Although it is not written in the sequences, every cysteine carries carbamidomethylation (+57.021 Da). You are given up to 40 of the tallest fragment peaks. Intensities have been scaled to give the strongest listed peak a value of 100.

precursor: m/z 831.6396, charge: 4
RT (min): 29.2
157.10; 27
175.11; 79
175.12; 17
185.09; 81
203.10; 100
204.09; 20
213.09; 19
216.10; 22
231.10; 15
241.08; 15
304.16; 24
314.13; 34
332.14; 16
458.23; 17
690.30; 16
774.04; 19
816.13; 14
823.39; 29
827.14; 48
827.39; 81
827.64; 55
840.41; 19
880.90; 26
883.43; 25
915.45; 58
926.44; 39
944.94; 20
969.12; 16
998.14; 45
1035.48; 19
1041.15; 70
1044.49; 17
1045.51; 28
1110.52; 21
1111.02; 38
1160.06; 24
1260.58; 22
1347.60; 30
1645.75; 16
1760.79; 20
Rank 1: TTESQEETVVMSLKN[+0.9840]GQISSEEPKQEEER [99%]
PTMs: deamidation on N15 | Precursor error: -2.0 ppm | Explained intensity: 87% | Cleavages seen: 17 of 28 | Residues whose order the peaks leave open: T8-V9, M11-L13, G16-I18, S19-E21, P23-K24, Q25-E27
Annotation: a2 (175.11) | y1 (175.12) | b2-H2O (185.09) | b2 (203.10) | int. TE-H2O (213.09) | int. SQ (216.10) | int. TE (231.10) | y2 (304.16) | b3-H2O (314.13) | b3 (332.14) | y7^2+ (458.23) | y5 (690.30) | y14^2+ (823.39) | precursor-H2O^4+ (827.14) | precursor-NH3^4+ (827.39) | precursor-NH3^4+ M+1 (827.64) | y22^3+ (840.41) | y15^2+ (880.90) | y23^3+ (883.43) | y7 (915.45) | y24^3+ (926.44) | y16^2+ (944.94) | y25^3+ (969.12) | y26^3+ (998.14) | y27^3+ (1041.15) | y8 (1044.49) | y19^2+ (1110.52) | y19^2+ M+1 (1111.02) | y20^2+ (1160.06) | y11 (1347.60) | y14 (1645.75) | y15 (1760.79)

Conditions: Protein cleavage by trypsin. Fragmentation type: HCD.